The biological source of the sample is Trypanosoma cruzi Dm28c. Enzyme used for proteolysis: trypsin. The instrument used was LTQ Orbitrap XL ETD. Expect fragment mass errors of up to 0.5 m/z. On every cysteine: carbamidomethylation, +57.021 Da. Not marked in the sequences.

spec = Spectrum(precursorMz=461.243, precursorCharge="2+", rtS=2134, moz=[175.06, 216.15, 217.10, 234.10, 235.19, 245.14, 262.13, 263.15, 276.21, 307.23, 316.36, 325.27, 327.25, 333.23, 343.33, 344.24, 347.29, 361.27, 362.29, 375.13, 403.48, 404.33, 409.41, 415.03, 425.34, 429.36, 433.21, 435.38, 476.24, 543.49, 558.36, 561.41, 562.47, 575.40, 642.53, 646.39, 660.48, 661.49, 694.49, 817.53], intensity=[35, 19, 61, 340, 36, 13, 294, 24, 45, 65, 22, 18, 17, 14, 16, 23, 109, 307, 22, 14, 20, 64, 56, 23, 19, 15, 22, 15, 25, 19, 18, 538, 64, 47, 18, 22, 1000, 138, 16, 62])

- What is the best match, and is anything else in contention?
  NFVDVATR 99%

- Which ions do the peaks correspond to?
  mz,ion
660.48,y6
561.41,y5
234.10,a2
361.27,b3
262.13,b2
661.49,y6 isotope
347.29,y3
404.33,y7++
562.47,y5 isotope
575.40,b5
276.21,y2
175.06,y1
476.24,b4
344.24,b3-NH3
646.39,b6
362.29,b3 isotope
245.14,b2-NH3

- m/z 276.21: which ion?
  m/z 276.21 is y2: the last 2 residues (TR), charge 1+.

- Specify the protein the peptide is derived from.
  40S ribosomal protein S3 (C3747_193g64, A0A2V2X1A2), residues 165 to 172 (shared; other genes: 1).

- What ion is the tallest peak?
  The identity of the m/z 660.48 peak is y6: the last 6 residues (VDVATR), charge 1+.